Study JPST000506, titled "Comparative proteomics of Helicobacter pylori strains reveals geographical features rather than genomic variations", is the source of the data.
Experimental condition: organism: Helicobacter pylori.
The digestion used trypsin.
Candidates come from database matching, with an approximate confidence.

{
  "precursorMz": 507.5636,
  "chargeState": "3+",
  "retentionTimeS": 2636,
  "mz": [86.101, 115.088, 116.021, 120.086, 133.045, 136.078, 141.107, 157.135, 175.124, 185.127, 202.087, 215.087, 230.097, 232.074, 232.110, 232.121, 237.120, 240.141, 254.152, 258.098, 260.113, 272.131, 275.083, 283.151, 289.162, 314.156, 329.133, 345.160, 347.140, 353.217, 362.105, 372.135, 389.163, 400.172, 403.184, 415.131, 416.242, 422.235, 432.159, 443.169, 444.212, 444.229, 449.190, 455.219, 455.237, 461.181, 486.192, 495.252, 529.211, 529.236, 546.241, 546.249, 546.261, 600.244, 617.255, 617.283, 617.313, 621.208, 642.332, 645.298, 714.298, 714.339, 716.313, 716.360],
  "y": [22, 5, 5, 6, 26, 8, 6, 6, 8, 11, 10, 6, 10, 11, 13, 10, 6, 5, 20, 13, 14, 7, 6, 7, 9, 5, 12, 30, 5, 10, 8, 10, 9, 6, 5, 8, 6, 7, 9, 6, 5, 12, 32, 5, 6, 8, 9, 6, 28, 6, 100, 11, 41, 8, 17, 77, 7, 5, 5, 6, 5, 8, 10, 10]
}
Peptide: IAC[Carbamidomethyl]VSNC[Carbamidomethyl]VAPC[Carbamidomethyl]NR, probability 99%
Modified residues: carbamidomethylation on C3, carbamidomethylation on C7 and carbamidomethylation on C11
Calculated monoisotopic mass: 1519.6694 Da
Mass error: -0.3 ppm
Matched intensity: 36%
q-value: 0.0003
Observed mass: 1519.669 Da
Ion assignments: a2 at 157.135; b2 at 185.127; y2-NH3 at 272.131; y2 at 289.162; b3 at 345.160; int. C[Carbamidomethyl]VS at 347.140; int. PC[Carbamidomethyl]N at 372.135; y3-NH3 at 432.159; int. APC[Carbamidomethyl]N at 443.169; b4 at 444.229; y3 at 449.190; int. C[Carbamidomethyl]VSN at 461.181; y4-NH3 at 529.211; y4 at 546.249; y5-NH3 at 600.244; y5 at 617.283; a6 at 617.313; b6 at 645.298; y6 at 716.360